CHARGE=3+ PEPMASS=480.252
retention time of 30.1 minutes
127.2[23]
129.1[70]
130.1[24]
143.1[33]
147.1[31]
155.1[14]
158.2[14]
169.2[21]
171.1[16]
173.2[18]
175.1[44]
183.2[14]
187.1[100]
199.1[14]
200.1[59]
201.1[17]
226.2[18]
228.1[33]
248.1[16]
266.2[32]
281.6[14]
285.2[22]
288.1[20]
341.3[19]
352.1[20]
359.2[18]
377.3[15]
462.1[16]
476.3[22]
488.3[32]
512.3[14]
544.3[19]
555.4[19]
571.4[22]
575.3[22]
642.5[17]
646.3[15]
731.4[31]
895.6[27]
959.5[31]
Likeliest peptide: DVHKPQVM[+15.9949]EALR
P(correct): 0.99
Modified residues: oxidation on M8
Calculated mass: 1437.7398 Da
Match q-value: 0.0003
Protein match: Ribosomal protein L10e/L16 domain-containing protein (AB1Y20_003909, A0AB34J8C3)
Taxon: Prymnesium parvum
Precursor neutral mass: 1437.734 Da
Residues the ladder does not order: D1-H3, P5-M8
Peak assignments:
ion	m/z
a2	187.1
y1	175.1
y4	488.3
y8	959.5
b8²⁺	476.3
b3	352.1
y2	288.1
y3-H2O	341.3
y9²⁺	544.3
y3	359.2

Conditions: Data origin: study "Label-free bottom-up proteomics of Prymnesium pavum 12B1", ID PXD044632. The sample was prepared from Prymnesium parvum. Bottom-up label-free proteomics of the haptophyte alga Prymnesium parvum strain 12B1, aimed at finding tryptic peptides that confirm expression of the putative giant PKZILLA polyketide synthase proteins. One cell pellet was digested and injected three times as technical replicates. The sample: strain: 12B1; material: lyophilized cell pellet; extract: tryptic peptides (urea/SDS lysate). Protein digestion was performed with trypsin. Precursors were fragmented using HCD; instrument: Orbitrap Fusion. Fragment m/z values are accurate only to about 0.5.